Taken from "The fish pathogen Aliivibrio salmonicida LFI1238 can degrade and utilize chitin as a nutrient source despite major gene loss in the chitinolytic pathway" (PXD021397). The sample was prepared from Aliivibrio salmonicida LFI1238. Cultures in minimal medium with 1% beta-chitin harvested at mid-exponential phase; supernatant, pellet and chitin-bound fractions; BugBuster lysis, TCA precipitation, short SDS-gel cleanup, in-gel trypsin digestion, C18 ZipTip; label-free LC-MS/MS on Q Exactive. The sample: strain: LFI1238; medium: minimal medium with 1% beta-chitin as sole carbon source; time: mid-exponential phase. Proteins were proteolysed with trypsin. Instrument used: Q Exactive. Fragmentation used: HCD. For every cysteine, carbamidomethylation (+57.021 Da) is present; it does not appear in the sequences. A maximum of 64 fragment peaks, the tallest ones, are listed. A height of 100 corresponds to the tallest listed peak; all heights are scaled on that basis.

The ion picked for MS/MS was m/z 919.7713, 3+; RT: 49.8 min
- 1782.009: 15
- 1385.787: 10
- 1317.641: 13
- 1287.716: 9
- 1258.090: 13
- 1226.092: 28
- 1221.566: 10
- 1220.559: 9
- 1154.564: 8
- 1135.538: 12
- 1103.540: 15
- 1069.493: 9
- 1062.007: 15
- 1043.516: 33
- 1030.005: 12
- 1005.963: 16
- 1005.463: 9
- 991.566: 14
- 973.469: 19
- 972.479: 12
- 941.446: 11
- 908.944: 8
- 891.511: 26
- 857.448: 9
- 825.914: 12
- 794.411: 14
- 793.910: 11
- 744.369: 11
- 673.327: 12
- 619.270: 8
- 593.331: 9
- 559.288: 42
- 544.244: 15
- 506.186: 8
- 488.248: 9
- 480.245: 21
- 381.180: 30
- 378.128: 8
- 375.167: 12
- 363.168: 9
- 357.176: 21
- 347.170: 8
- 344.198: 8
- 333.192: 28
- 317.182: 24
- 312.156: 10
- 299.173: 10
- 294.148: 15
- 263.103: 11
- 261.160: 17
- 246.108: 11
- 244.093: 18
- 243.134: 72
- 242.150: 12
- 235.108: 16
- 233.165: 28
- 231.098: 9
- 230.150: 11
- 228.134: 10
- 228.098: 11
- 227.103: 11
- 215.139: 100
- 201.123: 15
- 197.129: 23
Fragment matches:
a2 215.139
b2 243.134
y3 381.180
y21-64(2+) 1226.092
y3-64 317.182
y4-64 480.245
y16-64(2+) 973.469
y16(2+)+i 1005.963
y18-64(2+) 1103.540
y4 544.244
y17(2+) 1062.007
y2 294.148
y13-64(2+)+i 794.411
y21(2+) 1258.090
y11-64 1317.641
y13(2+) 825.914
y18(2+) 1135.538
y17-64(2+) 1030.005
y2-64 230.150
y13-64(2+) 793.910
internal SGT-18 228.098
internal SGT 246.108
b11+i 1221.566
b3-18 312.156
b11 1220.559
y16(2+) 1005.463
y5-64 593.331
y3-18 363.168
Likeliest peptide: LESGTFLEDDLRPYYSDVLYSM[+15.9949]K
Conf.: 0.90
PTMs: oxidation on M22
Bonds covered: 9 of 22
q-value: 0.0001
Protein's organism: Aliivibrio salmonicida